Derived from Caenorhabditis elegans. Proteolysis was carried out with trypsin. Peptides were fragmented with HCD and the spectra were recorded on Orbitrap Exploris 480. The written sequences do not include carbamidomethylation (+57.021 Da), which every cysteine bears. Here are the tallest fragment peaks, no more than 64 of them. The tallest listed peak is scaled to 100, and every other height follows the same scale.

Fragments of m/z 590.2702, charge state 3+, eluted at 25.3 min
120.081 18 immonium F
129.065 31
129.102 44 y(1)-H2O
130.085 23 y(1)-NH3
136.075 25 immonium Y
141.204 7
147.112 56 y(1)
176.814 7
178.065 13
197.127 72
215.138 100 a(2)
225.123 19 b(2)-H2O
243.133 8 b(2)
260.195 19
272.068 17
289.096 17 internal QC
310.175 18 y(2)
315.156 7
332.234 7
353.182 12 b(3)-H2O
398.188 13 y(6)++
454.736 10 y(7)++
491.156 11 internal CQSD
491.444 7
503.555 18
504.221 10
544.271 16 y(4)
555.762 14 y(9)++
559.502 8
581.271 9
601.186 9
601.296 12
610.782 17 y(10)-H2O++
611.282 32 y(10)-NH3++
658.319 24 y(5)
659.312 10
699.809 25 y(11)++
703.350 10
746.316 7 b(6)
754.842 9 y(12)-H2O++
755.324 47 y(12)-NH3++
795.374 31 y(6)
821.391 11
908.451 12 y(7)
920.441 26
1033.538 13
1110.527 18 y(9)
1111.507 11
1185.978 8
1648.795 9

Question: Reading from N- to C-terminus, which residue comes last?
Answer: Lysine, symbol K.

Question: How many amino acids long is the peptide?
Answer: 14 residues long.

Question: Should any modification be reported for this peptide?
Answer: No.

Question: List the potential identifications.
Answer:
1) EIQCQSDIHNSFYK: confident, 99%

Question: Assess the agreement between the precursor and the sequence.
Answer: Calculation gives m/z 590.2702, hence an error of +0.1 ppm.

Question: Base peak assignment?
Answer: m/z 215.138 corresponds to a(2), i.e. the first 2 residues (EI), charge 1+, minus CO.

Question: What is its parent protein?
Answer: E3 ubiquitin-protein ligase bre-1 (rfp-1, P34537), residues 416 to 429.